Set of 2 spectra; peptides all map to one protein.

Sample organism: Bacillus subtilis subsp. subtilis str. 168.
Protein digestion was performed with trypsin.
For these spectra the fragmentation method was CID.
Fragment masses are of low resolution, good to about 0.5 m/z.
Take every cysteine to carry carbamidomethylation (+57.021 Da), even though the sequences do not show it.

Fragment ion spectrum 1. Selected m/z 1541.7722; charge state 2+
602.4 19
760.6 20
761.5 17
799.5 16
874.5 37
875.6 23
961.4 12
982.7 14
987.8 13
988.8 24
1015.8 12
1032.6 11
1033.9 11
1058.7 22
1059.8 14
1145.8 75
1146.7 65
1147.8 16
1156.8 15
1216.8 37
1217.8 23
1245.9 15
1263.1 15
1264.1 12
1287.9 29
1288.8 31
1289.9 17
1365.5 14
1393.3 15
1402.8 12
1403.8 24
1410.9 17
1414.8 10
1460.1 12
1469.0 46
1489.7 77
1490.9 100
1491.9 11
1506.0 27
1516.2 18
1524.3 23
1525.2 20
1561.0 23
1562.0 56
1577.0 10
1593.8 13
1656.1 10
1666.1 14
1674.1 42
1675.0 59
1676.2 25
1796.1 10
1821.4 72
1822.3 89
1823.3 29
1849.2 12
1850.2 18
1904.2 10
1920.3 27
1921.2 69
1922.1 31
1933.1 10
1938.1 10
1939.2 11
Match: YATAEEVANTIVFLASDAASAINGTAQRVE (very strong)
Fragment assignments: y5 (602.4), y7 (760.6), y8 (874.5), y8 iso1 (875.6), y9 (987.8), b10-18 (1032.6), y10 (1058.7), y10 iso1 (1059.8), y11 (1145.8), y11 iso1 (1146.7), y12 (1216.8), y12 iso1 (1217.8), b12-17 (1245.9), y13 (1287.9), y27-18^2 (1365.5), y14 (1402.8), b14-17 (1506.0), y16 (1561.0), b15-17 (1577.0), y17-18 (1656.1), y17 (1674.1), b17 (1796.1), b18-18 (1849.2), y19 (1920.3), b19 (1938.1), b19 iso1 (1939.2)

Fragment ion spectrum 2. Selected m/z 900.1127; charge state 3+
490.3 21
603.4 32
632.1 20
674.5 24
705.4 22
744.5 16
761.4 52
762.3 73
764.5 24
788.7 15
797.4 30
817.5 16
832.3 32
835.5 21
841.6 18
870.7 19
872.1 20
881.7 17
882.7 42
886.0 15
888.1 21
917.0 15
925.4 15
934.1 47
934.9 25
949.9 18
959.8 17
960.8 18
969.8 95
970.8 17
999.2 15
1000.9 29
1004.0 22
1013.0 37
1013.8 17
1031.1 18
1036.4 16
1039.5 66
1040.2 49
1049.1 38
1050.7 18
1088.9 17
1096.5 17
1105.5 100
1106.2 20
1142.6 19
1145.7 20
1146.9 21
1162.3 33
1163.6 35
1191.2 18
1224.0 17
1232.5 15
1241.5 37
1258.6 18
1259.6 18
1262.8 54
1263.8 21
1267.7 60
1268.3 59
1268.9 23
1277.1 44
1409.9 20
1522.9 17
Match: YATAEEVANTIVFLASDAASAINGTAQ (very strong)
Fragment assignments: y5 (490.3), y6 (603.4), y7 (674.5), b13^2 (705.4), y8-17 (744.5), y8 (761.4), b14^2 (762.3), b7 (764.5), b15-18^2 (788.7), b15^2 (797.4), b8-18 (817.5), y9 (832.3), b8 (835.5), b18^2 (934.1), b19-18^2 (960.8), b19^2 (969.8), b20-18^2 (1004.0), b20^2 (1013.0), b21-18^2 (1039.5), b10 (1050.7), y12 or b22^2 (1105.5), b11-18 (1145.7), b23^2 (1162.3), b11 (1163.6), b25^2 (1241.5), b12 (1262.8), b12 iso1 (1263.8), b26-18^2 (1267.7), b26^2 (1277.1), b13 (1409.9), b14 (1522.9)

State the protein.
Uncharacterized oxidoreductase YvrD (yvrD, O34782).

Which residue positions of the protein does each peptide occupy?
YATAEEVANTIVFLASDAASAINGTAQ (227-253), YATAEEVANTIVFLASDAASAINGTAQRVE (227-256).

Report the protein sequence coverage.
Covered: 30 of 263 residues = 11%.